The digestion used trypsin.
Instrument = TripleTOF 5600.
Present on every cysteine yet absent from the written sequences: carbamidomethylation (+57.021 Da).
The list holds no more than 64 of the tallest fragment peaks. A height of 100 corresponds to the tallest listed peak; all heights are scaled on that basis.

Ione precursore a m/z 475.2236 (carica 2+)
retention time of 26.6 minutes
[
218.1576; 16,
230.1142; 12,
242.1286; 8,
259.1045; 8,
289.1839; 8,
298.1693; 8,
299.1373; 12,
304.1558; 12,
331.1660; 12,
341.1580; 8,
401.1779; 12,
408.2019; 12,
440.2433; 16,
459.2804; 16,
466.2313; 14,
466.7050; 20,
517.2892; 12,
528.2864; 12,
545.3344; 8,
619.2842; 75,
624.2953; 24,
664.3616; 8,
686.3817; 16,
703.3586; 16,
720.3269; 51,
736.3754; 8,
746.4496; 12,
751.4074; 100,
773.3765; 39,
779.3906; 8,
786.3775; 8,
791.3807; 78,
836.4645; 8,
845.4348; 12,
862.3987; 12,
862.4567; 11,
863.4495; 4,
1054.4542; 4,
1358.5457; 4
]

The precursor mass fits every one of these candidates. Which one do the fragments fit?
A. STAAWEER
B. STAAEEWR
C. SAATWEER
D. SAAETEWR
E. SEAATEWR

C. Match counts for b and y ions: 4 for A, 3 for B, 7 for C, 4 for D and 1 for E.

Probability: 0.99
Fragment annotation:
y2 304.1558
y4 619.2842
y5 720.3269
y6 791.3807
y7 862.3987
b3 230.1142
b4 331.1660
p-NH3^2 466.7050